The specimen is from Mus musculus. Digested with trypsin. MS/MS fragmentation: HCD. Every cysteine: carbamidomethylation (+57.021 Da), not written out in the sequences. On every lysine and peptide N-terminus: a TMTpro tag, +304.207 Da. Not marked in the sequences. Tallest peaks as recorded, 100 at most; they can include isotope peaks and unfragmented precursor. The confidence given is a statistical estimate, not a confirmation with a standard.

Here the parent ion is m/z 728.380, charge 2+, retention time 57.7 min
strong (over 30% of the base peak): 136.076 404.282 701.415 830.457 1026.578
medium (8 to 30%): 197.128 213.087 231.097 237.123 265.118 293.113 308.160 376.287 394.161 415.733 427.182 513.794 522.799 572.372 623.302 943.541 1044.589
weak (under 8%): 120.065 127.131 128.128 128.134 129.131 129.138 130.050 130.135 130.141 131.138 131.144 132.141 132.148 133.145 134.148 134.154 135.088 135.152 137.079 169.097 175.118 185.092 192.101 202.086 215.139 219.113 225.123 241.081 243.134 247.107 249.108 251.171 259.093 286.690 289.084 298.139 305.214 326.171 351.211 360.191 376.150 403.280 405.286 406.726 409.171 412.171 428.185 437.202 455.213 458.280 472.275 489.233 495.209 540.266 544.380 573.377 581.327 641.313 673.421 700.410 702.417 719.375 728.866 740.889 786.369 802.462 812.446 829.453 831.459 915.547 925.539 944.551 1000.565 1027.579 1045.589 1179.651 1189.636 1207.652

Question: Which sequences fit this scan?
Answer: VPAEEITYET
Assignment confidence: 99%

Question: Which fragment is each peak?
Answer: 120.07 = y1, 249.11 = y2, 412.17 = y3, 404.28 = b1, 572.37 = b3, 701.42 = b4, 830.46 = b5, 943.54 = b6, 1044.59 = b7, 1207.65 = b8, 231.10 = y2-H2O, 394.16 = y3-H2O, 495.21 = y4-H2O, 812.45 = b5-H2O, 925.54 = b6-H2O, 1026.58 = b7-H2O, 1189.64 = b8-H2O, 376.29 = a1, 544.38 = a3, 673.42 = a4, 802.46 = a5, 915.55 = a6, 1179.65 = a8, 719.38 = prec-H2O++, 169.10 = int PA, 197.13 = int IT-H2O, 215.14 = int IT, 225.12 = int EI-H2O, 237.12 = int TY-CO, 241.08 = int EE-H2O, 243.13 = int EI, 247.11 = int TY-H2O, 259.09 = int EE, 265.12 = int TY, 293.11 = int YE, 298.14 = int PAE, 427.18 = int PAEE, 540.27 = int PAEEI, 641.31 = int PAEEIT, 136.08 = immonium Y, 305.21 = intact tag, 127.13 = reporter, 128.13 = reporter, 128.13 = reporter, 129.13 = reporter, 129.14 = reporter, 130.14 = reporter, 130.14 = reporter, 131.14 = reporter, 131.14 = reporter, 132.14 = reporter, 132.15 = reporter, 133.15 = reporter, 134.15 = reporter, 134.15 = reporter, 135.15 = reporter, 137.08 = immonium Y isotope, 405.29 = b1 isotope, 428.19 = int PAEE isotope, 573.38 = b3 isotope, 702.42 = b4 isotope, 831.46 = b5 isotope, 944.55 = b6 isotope, 1027.58 = b7-H2O isotope, 1045.59 = b7 isotope

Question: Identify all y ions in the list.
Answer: y1, y2 and y3.

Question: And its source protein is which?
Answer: Protein EFR3 homolog B (Efr3b, Q6ZQ18), residues 716 to 725.